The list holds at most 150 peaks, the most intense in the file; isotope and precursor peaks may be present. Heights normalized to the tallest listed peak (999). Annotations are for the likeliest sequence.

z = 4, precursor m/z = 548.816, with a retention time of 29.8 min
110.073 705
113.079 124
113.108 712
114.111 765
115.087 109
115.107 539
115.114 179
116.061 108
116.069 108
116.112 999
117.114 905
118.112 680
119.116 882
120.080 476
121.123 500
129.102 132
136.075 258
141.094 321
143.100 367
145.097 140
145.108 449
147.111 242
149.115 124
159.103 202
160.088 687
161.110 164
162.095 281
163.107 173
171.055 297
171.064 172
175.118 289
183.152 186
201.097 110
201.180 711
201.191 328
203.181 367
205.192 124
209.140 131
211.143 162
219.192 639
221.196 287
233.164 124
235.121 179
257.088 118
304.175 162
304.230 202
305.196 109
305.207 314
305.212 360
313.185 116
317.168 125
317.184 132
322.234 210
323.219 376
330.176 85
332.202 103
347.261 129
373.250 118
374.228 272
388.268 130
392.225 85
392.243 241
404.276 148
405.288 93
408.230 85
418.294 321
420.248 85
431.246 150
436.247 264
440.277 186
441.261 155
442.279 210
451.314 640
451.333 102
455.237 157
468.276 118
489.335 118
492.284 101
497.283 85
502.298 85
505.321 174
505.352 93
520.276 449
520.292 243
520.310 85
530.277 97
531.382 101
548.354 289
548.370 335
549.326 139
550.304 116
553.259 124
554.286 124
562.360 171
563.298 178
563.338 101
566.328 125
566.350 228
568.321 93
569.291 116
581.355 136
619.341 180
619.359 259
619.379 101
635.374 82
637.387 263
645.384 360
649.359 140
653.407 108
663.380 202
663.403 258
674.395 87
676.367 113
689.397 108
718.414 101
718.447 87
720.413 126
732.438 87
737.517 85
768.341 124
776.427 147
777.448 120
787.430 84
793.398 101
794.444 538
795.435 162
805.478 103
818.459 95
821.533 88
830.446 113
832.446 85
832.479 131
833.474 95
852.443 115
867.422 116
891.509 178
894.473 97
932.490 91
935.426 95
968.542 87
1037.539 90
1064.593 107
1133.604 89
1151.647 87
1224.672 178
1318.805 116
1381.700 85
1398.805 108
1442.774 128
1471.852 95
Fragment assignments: 110.07 (Imm-H) | 113.11 (reporter ion) | 114.11 (reporter ion) | 115.11 (reporter ion) | 115.11 (reporter ion) | 116.11 (reporter ion) | 117.11 (reporter ion) | 118.11 (reporter ion) | 119.12 (reporter ion) | 305.21 (cleaved tag) | 392.24 (b1) | 451.31 (y1) | 455.24 (internal HVFA) | 505.32 (b2) | 562.36 (b3) | 563.30 (b8^2) | 566.35 (y2) | 619.38 (y3-18) | 637.39 (y3) | 645.38 (b4-18) | 663.40 (b4) | 776.43 (b5-18) | 794.44 (b5) | 891.51 (b6) | 1224.67 (b9) | 1398.81 (y10) | 1442.77 (b11)
Likeliest peptide: [+304.2054]-SLGTMPPHVFAIADK[+304.2054], 99%
Molecular formula: C86[13C]14H162N24[15N]2O26S; Explained intensity: 34%; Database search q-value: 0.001; Protein: Unconventional myosin-VI (Myo6, Q64331); Location: 119-133

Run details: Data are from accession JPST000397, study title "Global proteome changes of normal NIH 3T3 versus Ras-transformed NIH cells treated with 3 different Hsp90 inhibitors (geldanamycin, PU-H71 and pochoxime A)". This sample is of Mus musculus origin. Sample details: material: cultured fibroblast cells; time: 24 h treatment; medium: DMEM with 10% fetal bovine serum; mixed in run: normal NIH-3T3 and Ras-transformed NIH-3T3 cells treated with vehicle (DMSO), geldanamycin, PU-H71 or pochoxime A. The peptides result from digestion with trypsin. The experiment used TripleTOF 5600 as its mass spectrometer.